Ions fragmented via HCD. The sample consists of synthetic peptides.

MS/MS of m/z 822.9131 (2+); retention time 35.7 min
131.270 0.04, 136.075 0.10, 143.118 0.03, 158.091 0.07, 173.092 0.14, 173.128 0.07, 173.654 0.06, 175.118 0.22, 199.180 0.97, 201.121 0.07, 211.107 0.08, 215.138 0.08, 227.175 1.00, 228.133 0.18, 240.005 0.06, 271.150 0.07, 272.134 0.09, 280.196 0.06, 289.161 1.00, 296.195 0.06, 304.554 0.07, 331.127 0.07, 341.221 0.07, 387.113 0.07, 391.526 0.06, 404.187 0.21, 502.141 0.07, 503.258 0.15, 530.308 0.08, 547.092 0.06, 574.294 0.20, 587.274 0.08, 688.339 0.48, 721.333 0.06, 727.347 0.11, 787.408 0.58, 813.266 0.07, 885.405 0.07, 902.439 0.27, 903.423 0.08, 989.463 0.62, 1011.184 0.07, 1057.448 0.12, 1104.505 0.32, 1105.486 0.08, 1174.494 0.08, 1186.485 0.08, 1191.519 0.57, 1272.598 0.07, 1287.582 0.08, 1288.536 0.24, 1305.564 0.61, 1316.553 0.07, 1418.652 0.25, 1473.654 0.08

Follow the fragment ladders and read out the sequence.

With m/z 822.9131 and charge 2+, the precursor has a neutral mass of 1643.812 Da.

y series read C-terminus first; origin at water plus a proton (19.018):
y1 175.118: +156.100 = R
y2 289.161: +114.043 = N
y3 404.187: +115.026 = D
y4 503.258: +99.071 = V
y5 574.294: +71.036 = A
y6 688.339: +114.045 = N
y7 787.408: +99.069 = V
y8 902.439: +115.031 = D
y9 989.463: +87.024 = S
y10 1104.505: +115.042 = D
y11 1191.519: +87.014 = S
y12 1305.564: +114.045 = N
y13 1418.652: +113.088 = L/I
From the last y ion to the whole peptide (MH+): 226.17 = a mass that would fit L/I + L/I

Combined: [226.17 Da]LNSDSDVNAVDNR. These steps give only the mass of each gap. Any L could be I.

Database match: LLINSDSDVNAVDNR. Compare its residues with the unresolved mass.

LL accounts for the 226.17 gap (calc. 226.168).
The whole peptide comes to 1643.811 Da, against 1643.812 measured.

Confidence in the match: 0.99
Ions assigned:
- y1-NH3, 158.091
- y1, 175.118
- a2, 199.180
- b2, 227.175
- internal-IN, 228.133
- y2-H2O, 271.150
- y2-NH3, 272.134
- y2, 289.161
- y3, 404.187
- y4, 503.258
- y5, 574.294
- y6, 688.339
- y7, 787.408
- y8-NH3, 885.405
- y8, 902.439
- y9, 989.463
- y10, 1104.505
- y11-NH3, 1174.494
- y11, 1191.519
- y12-NH3, 1288.536
- y12, 1305.564
- y13, 1418.652